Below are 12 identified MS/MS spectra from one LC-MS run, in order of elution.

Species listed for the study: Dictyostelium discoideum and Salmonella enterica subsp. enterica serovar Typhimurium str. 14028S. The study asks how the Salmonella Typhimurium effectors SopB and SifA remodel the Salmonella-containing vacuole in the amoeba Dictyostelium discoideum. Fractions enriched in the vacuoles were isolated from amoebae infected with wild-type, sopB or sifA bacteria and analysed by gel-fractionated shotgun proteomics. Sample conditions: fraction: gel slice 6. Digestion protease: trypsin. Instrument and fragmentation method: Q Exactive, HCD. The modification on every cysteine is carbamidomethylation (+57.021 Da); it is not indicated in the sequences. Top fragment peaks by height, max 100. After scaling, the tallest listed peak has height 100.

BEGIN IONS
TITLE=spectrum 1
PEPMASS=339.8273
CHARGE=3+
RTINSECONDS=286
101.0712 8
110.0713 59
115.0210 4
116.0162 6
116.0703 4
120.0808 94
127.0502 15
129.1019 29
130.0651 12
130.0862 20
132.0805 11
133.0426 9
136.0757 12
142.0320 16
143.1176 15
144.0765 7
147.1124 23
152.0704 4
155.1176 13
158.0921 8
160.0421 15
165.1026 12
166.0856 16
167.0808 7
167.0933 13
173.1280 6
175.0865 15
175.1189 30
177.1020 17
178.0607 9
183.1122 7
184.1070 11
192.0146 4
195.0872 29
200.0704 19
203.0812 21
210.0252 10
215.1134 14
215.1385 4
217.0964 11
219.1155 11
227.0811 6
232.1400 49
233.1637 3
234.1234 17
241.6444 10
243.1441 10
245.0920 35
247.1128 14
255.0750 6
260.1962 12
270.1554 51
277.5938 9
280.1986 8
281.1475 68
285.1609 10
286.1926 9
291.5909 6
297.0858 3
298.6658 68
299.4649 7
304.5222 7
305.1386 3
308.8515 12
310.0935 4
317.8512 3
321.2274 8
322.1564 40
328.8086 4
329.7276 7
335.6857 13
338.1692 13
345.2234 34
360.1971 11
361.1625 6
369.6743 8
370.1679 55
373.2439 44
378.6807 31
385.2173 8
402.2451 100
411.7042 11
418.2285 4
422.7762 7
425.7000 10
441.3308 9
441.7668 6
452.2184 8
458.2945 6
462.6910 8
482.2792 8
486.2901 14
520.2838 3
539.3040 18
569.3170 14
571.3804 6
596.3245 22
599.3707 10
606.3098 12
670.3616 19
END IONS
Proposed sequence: NFCGHGIGR - 99%
Monoisotopic mass: 1016.4610 Da; Precursor mass error: -0.9 ppm; Measured neutral mass: 1016.460 Da
Peak annotations:
H immonium	110.0713
F immonium	120.0808
C(cam) immonium	133.0426
y1-NH3	158.0921
GH-CO internal	167.0933
y1	175.1189
GH internal	195.0872
y2-NH3	215.1134
y2	232.1400
a2	234.1234
b2-NH3	245.0920
y5^2+	270.1554
y6^2+	298.6658
y3	345.2234
y7-NH3^2+	370.1679
y7^2+	378.6807
y4-NH3	385.2173
y4	402.2451
y8^2+	452.2184
y5	539.3040
y6	596.3245

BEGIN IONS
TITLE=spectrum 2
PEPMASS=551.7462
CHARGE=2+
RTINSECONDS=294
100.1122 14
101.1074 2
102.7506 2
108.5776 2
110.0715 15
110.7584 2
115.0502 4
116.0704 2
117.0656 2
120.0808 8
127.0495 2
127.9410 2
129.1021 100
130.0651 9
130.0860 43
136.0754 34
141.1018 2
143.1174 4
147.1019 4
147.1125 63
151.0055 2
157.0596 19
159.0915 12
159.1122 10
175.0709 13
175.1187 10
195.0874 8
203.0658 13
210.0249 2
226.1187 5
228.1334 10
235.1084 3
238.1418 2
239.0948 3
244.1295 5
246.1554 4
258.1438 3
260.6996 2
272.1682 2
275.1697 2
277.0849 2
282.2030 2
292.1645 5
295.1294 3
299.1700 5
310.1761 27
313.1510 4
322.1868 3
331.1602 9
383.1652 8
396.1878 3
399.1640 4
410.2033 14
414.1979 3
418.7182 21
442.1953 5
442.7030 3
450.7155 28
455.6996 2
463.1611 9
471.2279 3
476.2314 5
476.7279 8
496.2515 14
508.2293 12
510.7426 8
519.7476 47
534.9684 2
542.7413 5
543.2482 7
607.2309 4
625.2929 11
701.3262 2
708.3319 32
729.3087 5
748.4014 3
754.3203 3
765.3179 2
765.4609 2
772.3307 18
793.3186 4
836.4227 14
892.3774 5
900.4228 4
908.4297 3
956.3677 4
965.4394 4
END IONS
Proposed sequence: SDKM(+15.99)EWYK - 99%
Monoisotopic mass: 1101.4801 Da; Precursor mass error: -2.0 ppm; Measured neutral mass: 1101.478 Da
Peak annotations:
K immonium	101.1074
y1-H2O	129.1021
y1-NH3	130.0860
Y immonium	136.0754
y1	147.1125
W immonium	159.0915
a2	175.0709
b2	203.0658
y2-H2O	292.1645
y2	310.1761
y4^2+	313.1510
b3	331.1602
b4-CH4SO	414.1979
y6-CH4SO^2+	418.7182
y6^2+	450.7155
M(+15.99)EW internal	463.1611
y7-CH4SO^2+	476.2314
y3	496.2515
y7^2+	508.2293
p-CH4SO^2+	519.7476
p-H2O^2+	542.7413
b5	607.2309
y4	625.2929
y5-CH4SO	708.3319
y5-H2O	754.3203
a6	765.3179
y5	772.3307
b6	793.3186
y6-CH4SO	836.4227
b7-CH4SO	892.3774
y6	900.4228
b7	956.3677

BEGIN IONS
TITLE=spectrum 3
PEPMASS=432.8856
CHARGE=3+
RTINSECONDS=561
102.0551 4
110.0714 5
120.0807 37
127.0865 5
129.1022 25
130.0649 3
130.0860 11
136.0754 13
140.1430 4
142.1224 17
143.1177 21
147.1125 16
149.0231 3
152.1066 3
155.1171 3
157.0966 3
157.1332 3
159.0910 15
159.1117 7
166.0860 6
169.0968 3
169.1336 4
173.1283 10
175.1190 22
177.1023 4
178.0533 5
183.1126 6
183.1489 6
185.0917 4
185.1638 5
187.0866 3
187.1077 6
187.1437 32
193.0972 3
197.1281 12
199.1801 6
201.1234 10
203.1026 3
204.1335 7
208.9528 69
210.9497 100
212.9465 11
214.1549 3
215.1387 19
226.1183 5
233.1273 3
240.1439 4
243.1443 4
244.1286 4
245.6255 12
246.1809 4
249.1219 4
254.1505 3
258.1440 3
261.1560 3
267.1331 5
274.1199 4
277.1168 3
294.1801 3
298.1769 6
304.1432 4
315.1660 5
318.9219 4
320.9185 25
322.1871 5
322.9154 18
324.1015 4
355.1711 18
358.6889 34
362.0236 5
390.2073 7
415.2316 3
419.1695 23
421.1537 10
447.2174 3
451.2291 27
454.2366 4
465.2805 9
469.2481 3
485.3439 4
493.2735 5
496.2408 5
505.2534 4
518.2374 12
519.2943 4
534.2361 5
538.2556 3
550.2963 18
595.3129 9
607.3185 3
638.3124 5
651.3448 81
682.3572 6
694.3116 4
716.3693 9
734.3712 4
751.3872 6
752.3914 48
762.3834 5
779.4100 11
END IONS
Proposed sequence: RM(+15.99)DVPYCIVK - 90%
Monoisotopic mass: 1295.6366 Da; Precursor mass error: -1.3 ppm; Measured neutral mass: 1295.635 Da
Peak annotations:
y1-H2O	129.1022
y1-NH3	130.0860
Y immonium	136.0754
y1	147.1125
b2-CH4SO	240.1439
y2	246.1809
b2	304.1432
b3-CH4SO	355.1711
y6^2+	390.2073
b3	419.1695
b4-CH4SO	454.2366
b4	518.2374
y4	519.2943
y5	682.3572
y6-NH3	762.3834
y6	779.4100

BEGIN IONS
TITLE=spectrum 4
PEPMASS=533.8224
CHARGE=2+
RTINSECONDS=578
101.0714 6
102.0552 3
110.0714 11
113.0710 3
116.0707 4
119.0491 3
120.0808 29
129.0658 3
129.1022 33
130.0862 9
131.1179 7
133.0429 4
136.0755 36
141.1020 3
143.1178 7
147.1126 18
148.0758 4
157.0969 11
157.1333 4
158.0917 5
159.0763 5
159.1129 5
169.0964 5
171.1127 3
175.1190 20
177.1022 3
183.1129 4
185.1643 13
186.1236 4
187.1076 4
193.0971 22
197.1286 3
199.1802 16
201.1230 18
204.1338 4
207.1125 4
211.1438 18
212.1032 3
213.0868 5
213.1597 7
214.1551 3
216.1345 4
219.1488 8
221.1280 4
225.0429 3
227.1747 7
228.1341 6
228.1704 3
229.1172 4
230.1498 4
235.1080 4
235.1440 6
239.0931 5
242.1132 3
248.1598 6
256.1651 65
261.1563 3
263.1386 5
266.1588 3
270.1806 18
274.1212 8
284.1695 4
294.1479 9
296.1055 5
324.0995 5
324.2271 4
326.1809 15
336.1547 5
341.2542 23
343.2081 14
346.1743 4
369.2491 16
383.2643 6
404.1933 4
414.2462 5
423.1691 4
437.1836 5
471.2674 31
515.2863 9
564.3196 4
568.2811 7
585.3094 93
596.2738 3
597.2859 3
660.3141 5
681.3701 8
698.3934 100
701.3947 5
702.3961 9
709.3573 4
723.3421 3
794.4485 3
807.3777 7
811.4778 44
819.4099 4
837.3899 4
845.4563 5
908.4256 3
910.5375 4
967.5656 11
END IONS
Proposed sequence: VGVIINGAPAR - 99%
Monoisotopic mass: 1065.6295 Da; Precursor mass error: +0.7 ppm; Measured neutral mass: 1065.630 Da
Peak annotations:
GA-CO internal	101.0714
GA internal	129.0658
a2	129.1022
AP-CO internal	141.1020
b2	157.0969
y1-NH3	158.0917
AP internal	169.0964
y1	175.1190
VI-CO internal	185.1643
II-CO internal	199.1802
VI internal	213.1597
II internal	227.1747
IN internal	228.1341
a3	228.1704
b3	256.1651
GVI internal	270.1806
y3-NH3	326.1809
a4	341.2542
y3	343.2081
b4	369.2491
GVII internal	383.2643
y4	414.2462
y5	471.2674
y6-NH3	568.2811
y6	585.3094
y7-NH3	681.3701
y7	698.3934
y8-NH3	794.4485
y8	811.4778
y9	910.5375
y10	967.5656

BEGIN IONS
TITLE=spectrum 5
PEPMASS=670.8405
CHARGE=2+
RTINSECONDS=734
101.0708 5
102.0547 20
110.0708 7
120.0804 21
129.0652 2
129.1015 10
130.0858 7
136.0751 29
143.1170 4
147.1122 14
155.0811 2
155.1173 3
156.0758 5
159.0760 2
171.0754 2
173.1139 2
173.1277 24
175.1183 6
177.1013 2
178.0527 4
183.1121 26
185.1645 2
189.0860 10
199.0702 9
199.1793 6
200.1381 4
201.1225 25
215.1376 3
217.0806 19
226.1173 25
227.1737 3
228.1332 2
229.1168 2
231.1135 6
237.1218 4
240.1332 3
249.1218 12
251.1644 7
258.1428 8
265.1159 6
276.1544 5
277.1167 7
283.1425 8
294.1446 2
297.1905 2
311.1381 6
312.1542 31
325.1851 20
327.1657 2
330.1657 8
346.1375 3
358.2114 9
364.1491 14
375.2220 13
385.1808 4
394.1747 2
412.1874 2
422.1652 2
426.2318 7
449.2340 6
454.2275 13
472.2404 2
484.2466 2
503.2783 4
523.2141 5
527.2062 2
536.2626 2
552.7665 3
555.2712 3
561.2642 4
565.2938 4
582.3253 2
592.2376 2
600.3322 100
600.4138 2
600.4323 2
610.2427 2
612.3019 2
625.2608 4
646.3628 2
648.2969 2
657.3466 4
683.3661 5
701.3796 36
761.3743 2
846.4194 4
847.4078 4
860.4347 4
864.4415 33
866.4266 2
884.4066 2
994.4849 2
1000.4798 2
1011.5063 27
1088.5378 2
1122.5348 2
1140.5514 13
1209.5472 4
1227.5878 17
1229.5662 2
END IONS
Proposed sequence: ISEFYTPQVEK - 99%
Monoisotopic mass: 1339.6660 Da; Precursor mass error: +0.3 ppm; Measured neutral mass: 1339.666 Da
Peak annotations:
Q immonium	101.0708
E immonium	102.0547
F immonium	120.0804
y1-H2O	129.1015
y1-NH3	130.0858
Y immonium	136.0751
y1	147.1122
a2	173.1277
b2-H2O	183.1121
SE-CO internal	189.0860
SE-H2O internal	199.0702
QV-CO internal	200.1381
b2	201.1225
SE internal	217.0806
PQ internal	226.1173
QV internal	228.1332
VE internal	229.1168
YT-CO internal	237.1218
EF-CO internal	249.1218
y2-H2O	258.1428
YT internal	265.1159
y2	276.1544
EF internal	277.1167
FY-CO internal	283.1425
FY internal	311.1381
b3-H2O	312.1542
PQV internal	325.1851
TPQ internal	327.1657
b3	330.1657
SEF-H2O internal	346.1375
SEF internal	364.1491
y3	375.2220
FYT-H2O internal	394.1747
FYT internal	412.1874
TPQV internal	426.2318
PQVE internal	454.2275
y4	503.2783
y5-H2O	582.3253
y5	600.3322
y6-H2O	683.3661
y6	701.3796
y7-NH3	847.4078
y7	864.4415
y8-NH3	994.4849
y8	1011.5063
y9-H2O	1122.5348
y9	1140.5514
y10	1227.5878

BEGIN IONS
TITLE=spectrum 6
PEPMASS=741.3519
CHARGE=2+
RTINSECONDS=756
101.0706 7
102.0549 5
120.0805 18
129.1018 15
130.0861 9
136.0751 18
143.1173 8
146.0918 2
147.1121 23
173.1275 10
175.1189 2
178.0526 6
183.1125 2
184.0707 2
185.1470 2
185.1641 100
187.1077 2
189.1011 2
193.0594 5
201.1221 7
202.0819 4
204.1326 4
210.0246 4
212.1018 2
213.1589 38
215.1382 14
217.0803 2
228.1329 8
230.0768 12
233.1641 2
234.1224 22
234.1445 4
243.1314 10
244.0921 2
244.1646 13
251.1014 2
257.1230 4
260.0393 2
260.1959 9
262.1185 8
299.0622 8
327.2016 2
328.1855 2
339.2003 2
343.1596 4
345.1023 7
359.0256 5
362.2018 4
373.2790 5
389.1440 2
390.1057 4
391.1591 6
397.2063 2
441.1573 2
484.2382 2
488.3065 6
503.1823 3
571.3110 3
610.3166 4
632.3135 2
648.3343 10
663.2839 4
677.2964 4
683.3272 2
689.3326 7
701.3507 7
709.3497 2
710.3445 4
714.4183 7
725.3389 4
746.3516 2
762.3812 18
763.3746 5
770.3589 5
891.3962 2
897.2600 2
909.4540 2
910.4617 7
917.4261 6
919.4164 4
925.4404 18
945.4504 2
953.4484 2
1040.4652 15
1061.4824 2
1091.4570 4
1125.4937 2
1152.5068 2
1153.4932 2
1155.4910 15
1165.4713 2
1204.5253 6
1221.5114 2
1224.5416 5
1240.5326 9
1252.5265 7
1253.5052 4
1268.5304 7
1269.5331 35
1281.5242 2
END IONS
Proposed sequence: VLNDDYNCDIIK - 99%
Monoisotopic mass: 1480.6868 Da; Precursor mass error: +1.7 ppm; Measured neutral mass: 1480.689 Da
Peak annotations:
y1-H2O	129.1018
y1-NH3	130.0861
Y immonium	136.0751
y1	147.1121
a2	185.1641
ND-CO internal	202.0819
b2	213.1589
LN internal	228.1329
ND internal	230.0768
y2	260.1959
b3	327.2016
LND internal	343.1596
NDD internal	345.1023
y3	373.2790
CDI internal	389.1440
NCD internal	390.1057
y4	488.3065
y5	648.3343
y6	762.3812
y7	925.4404
y8	1040.4652
y9	1155.4910
y10	1269.5331

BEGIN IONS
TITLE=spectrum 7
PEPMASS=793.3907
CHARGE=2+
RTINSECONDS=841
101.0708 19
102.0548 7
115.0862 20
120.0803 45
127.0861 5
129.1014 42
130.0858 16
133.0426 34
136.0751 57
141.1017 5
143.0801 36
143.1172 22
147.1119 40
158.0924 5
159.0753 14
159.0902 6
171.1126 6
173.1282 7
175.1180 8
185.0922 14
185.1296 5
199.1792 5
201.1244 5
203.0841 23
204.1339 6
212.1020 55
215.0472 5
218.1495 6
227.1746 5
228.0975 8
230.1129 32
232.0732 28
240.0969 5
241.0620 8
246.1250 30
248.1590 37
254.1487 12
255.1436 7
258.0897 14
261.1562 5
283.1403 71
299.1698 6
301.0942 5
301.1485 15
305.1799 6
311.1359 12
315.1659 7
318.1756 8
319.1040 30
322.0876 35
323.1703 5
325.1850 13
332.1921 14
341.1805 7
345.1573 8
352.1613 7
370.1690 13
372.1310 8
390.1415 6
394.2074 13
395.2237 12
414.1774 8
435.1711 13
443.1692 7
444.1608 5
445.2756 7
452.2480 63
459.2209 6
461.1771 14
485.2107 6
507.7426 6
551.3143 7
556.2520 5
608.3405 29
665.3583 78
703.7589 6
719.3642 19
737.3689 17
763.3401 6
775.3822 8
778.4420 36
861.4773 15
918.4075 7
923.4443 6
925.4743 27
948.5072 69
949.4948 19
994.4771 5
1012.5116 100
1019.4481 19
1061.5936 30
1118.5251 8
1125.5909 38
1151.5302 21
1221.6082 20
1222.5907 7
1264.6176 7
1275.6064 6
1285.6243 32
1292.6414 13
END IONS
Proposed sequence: AASACISM(+15.99)LGGVGFTK - 99%
Monoisotopic mass: 1584.7640 Da; Precursor mass error: +1.8 ppm; Measured neutral mass: 1584.767 Da
Peak annotations:
a2	115.0862
F immonium	120.0803
y1-H2O	129.1014
y1-NH3	130.0858
C(cam) immonium	133.0426
b2	143.0801
LG-CO internal	143.1172
y1	147.1119
AS internal	159.0753
LG internal	171.1126
IS-CO internal	173.1282
IS internal	201.1244
b3-H2O	212.1020
b3	230.1129
AC internal	232.0732
y2	248.1590
b4-H2O	283.1403
SAC-H2O internal	301.0942
b4	301.1485
SAC internal	319.1040
ACI internal	345.1573
ASAC internal	390.1415
y3	395.2237
b5-H2O	443.1692
y4	452.2480
b5	461.1771
y5	551.3143
b6-H2O	556.2520
y6	608.3405
y7	665.3583
y8	778.4420
y9-CH4SO	861.4773
y9	925.4743
y10-CH4SO	948.5072
y10	1012.5116
y11-CH4SO	1061.5936
y11	1125.5909
y12	1285.6243

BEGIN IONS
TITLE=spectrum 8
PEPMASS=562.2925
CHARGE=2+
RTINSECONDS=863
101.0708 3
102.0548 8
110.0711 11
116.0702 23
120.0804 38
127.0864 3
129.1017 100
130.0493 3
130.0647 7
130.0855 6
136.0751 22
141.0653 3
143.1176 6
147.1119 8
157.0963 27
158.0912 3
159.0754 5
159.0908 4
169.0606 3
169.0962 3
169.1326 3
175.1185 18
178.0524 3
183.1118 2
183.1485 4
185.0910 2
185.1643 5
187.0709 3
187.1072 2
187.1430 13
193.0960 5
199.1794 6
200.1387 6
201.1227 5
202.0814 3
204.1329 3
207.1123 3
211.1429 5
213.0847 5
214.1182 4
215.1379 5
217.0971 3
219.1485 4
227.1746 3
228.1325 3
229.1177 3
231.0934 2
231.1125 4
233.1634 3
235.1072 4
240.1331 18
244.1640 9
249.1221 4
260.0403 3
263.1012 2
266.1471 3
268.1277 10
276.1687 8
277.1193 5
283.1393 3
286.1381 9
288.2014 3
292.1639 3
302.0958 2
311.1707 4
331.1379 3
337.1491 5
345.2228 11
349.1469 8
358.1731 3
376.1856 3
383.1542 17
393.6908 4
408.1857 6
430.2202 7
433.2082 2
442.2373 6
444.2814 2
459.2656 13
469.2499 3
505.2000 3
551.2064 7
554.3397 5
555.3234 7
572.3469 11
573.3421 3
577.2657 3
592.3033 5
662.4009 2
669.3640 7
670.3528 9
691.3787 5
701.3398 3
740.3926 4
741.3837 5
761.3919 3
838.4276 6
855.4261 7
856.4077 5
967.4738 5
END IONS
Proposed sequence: GVEFVNSFKP - 95%
Monoisotopic mass: 1122.5710 Da; Precursor mass error: -0.5 ppm; Measured neutral mass: 1122.570 Da
Peak annotations:
E immonium	102.0548
y1	116.0702
F immonium	120.0804
a2	129.1017
b2	157.0963
y2	244.1640
b3-H2O	268.1277
b3	286.1381
NSF-H2O internal	331.1379
NSF internal	349.1469
VEF-H2O internal	358.1731
VEF internal	376.1856
b4	433.2082
y5	592.3033
y6	691.3787
y7	838.4276
y8	967.4738

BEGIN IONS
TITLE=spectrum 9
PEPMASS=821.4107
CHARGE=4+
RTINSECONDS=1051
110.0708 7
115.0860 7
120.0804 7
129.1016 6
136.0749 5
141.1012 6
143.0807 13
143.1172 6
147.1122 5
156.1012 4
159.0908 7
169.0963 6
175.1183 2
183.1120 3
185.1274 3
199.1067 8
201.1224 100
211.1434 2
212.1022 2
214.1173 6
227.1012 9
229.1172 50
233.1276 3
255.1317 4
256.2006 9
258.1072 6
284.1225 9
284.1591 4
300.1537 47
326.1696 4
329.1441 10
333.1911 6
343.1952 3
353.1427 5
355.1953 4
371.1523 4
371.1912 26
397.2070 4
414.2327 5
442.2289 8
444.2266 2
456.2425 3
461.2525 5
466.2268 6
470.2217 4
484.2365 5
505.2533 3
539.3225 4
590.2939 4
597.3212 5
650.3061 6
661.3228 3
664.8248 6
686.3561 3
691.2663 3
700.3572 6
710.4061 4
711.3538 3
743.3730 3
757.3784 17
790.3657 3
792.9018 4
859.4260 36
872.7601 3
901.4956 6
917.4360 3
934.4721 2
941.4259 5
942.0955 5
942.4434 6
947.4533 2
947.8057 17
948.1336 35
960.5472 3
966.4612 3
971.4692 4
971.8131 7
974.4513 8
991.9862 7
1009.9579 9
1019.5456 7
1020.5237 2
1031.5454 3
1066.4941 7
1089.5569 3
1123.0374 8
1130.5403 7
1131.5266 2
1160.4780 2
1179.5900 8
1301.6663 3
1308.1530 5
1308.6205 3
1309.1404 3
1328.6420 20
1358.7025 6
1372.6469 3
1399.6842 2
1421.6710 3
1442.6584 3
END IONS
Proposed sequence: DIAAAPEGSIILLHACAHNPTGVDPTAEQWK - 99%
Monoisotopic mass: 3281.6139 Da; Precursor mass error: -0.1 ppm; Measured neutral mass: 3281.614 Da
Peak annotations:
H immonium	110.0708
AA-CO internal	115.0860
y1-H2O	129.1016
AP-CO internal	141.1012
AA internal	143.0807
y1	147.1122
W immonium	159.0908
AP internal	169.0963
IA internal	185.1274
PT internal	199.1067
a2	201.1224
NP internal	212.1022
AAA internal	214.1173
PE internal	227.1012
b2	229.1172
EQ internal	258.1072
PEG internal	284.1225
b3	300.1537
AEQ internal	329.1441
y2	333.1911
a4	343.1952
PTGV internal	355.1953
PEGS internal	371.1523
b4	371.1912
a5	414.2327
b5	442.2289
y3-NH3	444.2266
y3	461.2525
PTGVD internal	470.2217
PEGSI internal	484.2365
y4	590.2939
PEGSII internal	597.3212
b7-H2O	650.3061
y5	661.3228
y12^2+	664.8248
y14^2+	790.3657
y7	859.4260
y17^2+	941.4259
y26^3+	947.8057
y26^3+ 13C	948.1336
y27^3+	971.4692
y8	974.4513
y18^2+	1009.9579
b11-H2O	1020.5237
y19^2+	1066.4941
y20^2+	1123.0374
y10	1130.5403
y21^2+	1179.5900
y24^2+	1308.1530
y12	1328.6420

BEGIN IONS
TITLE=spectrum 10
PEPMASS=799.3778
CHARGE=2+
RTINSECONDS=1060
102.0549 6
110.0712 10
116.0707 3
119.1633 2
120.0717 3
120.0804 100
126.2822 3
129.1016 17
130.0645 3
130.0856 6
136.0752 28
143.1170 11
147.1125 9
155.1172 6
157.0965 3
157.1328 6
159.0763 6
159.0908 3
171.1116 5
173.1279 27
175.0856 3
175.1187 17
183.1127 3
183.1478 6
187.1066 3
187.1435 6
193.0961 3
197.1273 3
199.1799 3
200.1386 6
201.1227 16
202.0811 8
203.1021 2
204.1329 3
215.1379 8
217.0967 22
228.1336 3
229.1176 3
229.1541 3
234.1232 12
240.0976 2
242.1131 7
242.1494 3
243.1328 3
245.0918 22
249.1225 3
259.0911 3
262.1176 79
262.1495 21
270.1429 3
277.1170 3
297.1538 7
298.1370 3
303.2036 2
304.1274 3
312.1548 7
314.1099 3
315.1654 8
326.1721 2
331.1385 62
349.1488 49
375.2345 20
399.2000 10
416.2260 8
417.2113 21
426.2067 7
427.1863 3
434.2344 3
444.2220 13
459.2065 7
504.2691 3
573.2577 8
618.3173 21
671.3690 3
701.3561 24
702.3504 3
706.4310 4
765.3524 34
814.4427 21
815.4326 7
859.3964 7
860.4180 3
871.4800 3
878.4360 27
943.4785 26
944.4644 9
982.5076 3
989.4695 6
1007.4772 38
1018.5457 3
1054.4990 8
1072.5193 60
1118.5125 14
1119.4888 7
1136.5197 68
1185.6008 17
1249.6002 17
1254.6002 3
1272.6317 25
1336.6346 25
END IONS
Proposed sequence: FNSIEEIM(+15.99)NELSR - 99%
Monoisotopic mass: 1596.7454 Da; Precursor mass error: -2.7 ppm; Measured neutral mass: 1596.741 Da
Peak annotations:
E immonium	102.0549
F immonium	120.0804
SI-CO internal	173.1279
y1	175.1187
SI-H2O internal	183.1127
SI internal	201.1227
NS internal	202.0811
IE-CO internal	215.1379
a2	234.1232
IE internal	243.1328
b2-NH3	245.0918
EE internal	259.0911
b2	262.1176
y2	262.1495
NSI-H2O internal	297.1538
NSI internal	315.1654
b3-H2O	331.1385
b3	349.1488
y3	375.2345
b4-H2O	444.2220
SIEE internal	459.2065
y5	618.3173
y6-CH4SO	701.3561
y6	765.3524
y7-CH4SO	814.4427
y7-H2O	860.4180
y7	878.4360
y8-CH4SO	943.4785
y8-H2O	989.4695
y8	1007.4772
y9-CH4SO	1072.5193
y9-H2O	1118.5125
y9-NH3	1119.4888
y9	1136.5197
y10-CH4SO	1185.6008
y10	1249.6002
y11-CH4SO	1272.6317

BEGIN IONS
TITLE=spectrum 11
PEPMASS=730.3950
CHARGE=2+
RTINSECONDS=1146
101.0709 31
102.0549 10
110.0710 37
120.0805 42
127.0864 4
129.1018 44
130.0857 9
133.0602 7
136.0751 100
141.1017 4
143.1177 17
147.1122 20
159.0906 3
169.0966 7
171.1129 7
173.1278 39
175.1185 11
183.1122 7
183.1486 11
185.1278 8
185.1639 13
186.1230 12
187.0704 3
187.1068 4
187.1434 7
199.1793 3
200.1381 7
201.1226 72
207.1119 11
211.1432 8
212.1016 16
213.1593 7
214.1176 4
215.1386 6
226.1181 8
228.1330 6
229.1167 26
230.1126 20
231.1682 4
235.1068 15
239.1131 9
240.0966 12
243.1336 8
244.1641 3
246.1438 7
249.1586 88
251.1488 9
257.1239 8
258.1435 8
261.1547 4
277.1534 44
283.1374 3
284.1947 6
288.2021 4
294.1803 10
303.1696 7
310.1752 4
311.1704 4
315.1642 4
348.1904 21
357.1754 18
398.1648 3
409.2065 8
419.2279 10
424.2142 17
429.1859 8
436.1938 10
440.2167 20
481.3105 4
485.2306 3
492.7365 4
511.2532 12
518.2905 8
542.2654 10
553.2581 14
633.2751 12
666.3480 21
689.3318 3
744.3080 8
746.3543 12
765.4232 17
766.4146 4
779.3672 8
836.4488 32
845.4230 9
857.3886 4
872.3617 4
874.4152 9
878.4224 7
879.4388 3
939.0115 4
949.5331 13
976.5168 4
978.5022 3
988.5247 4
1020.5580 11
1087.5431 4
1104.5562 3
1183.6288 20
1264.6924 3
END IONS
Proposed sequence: YIYAIAVIENYK - 99%
Monoisotopic mass: 1458.7759 Da; Precursor mass error: -0.3 ppm; Measured neutral mass: 1458.775 Da
Peak annotations:
E immonium	102.0549
y1-H2O	129.1018
y1-NH3	130.0857
Y immonium	136.0751
y1	147.1122
a2	249.1586
b2	277.1534
IAV internal	284.1947
y2	310.1752
IYA internal	348.1904
IEN internal	357.1754
YAIA internal	419.2279
y3	424.2142
b3	440.2167
b4	511.2532
y4	553.2581
y5	666.3480
y7	836.4488
y8	949.5331
y10	1183.6288

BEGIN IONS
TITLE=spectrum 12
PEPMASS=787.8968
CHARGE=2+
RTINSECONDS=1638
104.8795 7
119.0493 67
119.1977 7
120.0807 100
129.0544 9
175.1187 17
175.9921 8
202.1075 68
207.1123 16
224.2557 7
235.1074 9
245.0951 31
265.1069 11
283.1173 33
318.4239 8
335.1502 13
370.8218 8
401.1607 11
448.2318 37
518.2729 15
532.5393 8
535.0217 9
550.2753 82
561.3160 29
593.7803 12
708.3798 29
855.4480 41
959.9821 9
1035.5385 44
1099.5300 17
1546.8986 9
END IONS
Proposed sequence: QIFSPM(+15.99)FFLLCR - 99%
Monoisotopic mass: 1573.7785 Da; Precursor mass error: +0.3 ppm; Measured neutral mass: 1573.779 Da
Peak annotations:
F immonium	120.0807
y1	175.1187
FS-CO internal	207.1123
FS internal	235.1074
PM(+15.99) internal	245.0951
y2	335.1502
y3	448.2318
y8-CH4SO^2+	518.2729
y8^2+	550.2753
y4	561.3160
y9^2+	593.7803
y5	708.3798
y6	855.4480
y8-CH4SO	1035.5385
y8	1099.5300